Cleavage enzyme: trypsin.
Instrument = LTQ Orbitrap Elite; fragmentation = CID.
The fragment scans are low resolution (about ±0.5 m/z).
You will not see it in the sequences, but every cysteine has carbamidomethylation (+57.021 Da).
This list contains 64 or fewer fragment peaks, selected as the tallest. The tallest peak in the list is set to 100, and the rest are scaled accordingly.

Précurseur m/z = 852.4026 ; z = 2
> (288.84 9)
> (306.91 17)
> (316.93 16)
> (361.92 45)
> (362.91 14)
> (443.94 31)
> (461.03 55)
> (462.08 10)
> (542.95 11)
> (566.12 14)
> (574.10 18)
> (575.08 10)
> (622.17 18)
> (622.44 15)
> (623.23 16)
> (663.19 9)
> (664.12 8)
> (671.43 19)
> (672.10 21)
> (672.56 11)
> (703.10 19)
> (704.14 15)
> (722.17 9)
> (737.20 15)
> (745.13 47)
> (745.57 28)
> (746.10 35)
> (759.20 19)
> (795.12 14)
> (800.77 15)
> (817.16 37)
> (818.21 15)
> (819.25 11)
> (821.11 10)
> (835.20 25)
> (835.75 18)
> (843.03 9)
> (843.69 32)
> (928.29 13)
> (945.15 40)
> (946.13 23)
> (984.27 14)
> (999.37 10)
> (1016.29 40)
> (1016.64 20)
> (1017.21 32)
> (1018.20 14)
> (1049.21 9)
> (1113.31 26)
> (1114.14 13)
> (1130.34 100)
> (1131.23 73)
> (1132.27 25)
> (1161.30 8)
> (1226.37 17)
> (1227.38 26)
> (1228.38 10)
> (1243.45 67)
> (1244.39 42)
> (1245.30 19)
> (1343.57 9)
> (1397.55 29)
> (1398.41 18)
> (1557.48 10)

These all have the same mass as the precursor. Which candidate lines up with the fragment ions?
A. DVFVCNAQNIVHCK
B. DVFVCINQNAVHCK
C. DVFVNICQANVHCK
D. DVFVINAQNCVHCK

Which one? D, DVFVINAQNCVHCK. How many b and y ions does each candidate match? 13 for A, 13 for B, 15 for C and 21 for D.

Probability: 0.99
Peak assignments:
y9+	1130.34
y9+ iso1	1131.23
y10+	1243.45
b4+	461.03
y12++	745.13
b3+	361.92
y10+ iso1	1244.39
y8+	1016.29
y7+	945.15
y6+	817.16
precursor-H2O++	843.69
y3+	443.94
b12+	1397.55
y9-NH3+	1113.31
y7+ iso1	946.13
y5+	703.10
b7+	759.20
y10++	622.17
b12+ iso1	1398.41
b5+	574.10
y10-NH3+	1226.37
y2+	306.91
y6+ iso1	818.21
b9-NH3+	984.27
b3+ iso1	362.91
y9-NH3+ iso1	1114.14
y7-NH3+	928.29
y4+	542.95
b4+ iso1	462.08
b13+	1557.48
y2-H2O+	288.84
b10+	1161.30